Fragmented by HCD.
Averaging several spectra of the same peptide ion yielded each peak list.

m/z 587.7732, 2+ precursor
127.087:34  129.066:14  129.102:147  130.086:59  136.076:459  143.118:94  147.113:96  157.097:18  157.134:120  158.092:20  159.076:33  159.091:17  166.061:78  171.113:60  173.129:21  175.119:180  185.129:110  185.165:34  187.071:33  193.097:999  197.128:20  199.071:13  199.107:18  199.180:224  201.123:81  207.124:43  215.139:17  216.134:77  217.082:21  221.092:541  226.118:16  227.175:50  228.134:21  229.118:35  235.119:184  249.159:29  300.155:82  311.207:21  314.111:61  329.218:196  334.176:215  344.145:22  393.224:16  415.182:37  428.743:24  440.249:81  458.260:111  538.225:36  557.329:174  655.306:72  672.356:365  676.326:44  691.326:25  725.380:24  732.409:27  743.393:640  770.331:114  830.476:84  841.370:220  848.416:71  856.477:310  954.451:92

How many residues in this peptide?
Peptide length = 10 residues.

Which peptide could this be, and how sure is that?
GYLADVELS(ph)K, confident

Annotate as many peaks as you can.
129.102: y1-H2O | 130.086: y1-NH3 | 136.076: immonium Y | 147.113: y1 | 157.134: LA-CO internal | 159.076: AD-CO internal | 185.129: LA internal | 187.071: AD internal | 193.097: a2 | 201.123: VE-CO internal | 216.134: y2-H3PO4 | 221.092: b2 | 229.118: VE internal | 300.155: LAD internal | 314.111: y2 | 329.218: y3-H3PO4 | 334.176: b3 | 344.145: DVE internal | 415.182: ADVE internal | 428.743: y8-H3PO4²⁺ | 458.260: y4-H3PO4 | 538.225: y4-H2O | 557.329: y5-H3PO4 | 655.306: y5 | 672.356: y6-H3PO4 | 743.393: y7-H3PO4 | 770.331: y6 | 841.370: y7 | 856.477: y8-H3PO4 | 954.451: y8

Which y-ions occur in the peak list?
y1, y2, y5, y6, y7 and y8.

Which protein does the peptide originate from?
ATP synthase subunit alpha (atpA, P0ABB0), residues 454 to 463.

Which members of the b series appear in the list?
b2 and b3.

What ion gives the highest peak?
The ion a2 gives the peak at m/z 193.097; it corresponds to the first 2 residues (GY), charge 1+, minus CO.